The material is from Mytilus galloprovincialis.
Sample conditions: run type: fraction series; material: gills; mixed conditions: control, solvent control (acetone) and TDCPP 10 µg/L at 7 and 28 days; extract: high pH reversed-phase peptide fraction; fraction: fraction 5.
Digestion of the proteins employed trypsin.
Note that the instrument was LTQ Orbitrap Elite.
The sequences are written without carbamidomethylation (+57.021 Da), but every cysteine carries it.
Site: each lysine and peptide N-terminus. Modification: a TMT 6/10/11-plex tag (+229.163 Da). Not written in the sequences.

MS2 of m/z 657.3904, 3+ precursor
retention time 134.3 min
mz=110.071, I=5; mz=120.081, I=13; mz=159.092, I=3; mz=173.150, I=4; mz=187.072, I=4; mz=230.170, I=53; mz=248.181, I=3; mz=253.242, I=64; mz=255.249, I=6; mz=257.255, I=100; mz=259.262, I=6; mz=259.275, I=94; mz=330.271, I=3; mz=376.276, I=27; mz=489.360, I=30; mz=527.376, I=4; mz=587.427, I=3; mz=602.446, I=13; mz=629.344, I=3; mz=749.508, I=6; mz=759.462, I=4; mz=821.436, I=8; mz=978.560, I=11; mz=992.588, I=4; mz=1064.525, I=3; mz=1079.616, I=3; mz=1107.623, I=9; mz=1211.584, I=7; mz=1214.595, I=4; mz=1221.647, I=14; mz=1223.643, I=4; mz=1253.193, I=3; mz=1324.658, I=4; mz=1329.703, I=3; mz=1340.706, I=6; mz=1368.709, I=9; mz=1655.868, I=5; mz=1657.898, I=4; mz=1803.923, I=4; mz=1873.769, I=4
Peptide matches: {"KFEDENFILK": "secure, 99%"}
PTMs: only the fixed ones
Formula: C84[13C]12H151N16[15N]3O24
Explained intensity: 35%
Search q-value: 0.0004
Protein match: Peptidyl-prolyl cis-trans isomerase (MGAL_10B068010, A0A8B6GC78)
Location: 202-211
Observed mass: 1969.149 Da
Order taken from the database: F2-D4
Peak assignments: 376.276 y1+, 489.360 y2+, 602.446 y3+, 749.508 y4+, 992.588 y6+, 587.427 b1+, 978.560 b4+, 1107.623 b5+, 1221.647 b6+, 1368.709 b7+, 1079.616 a5+, 120.081 Imm-F, 230.170 intact tag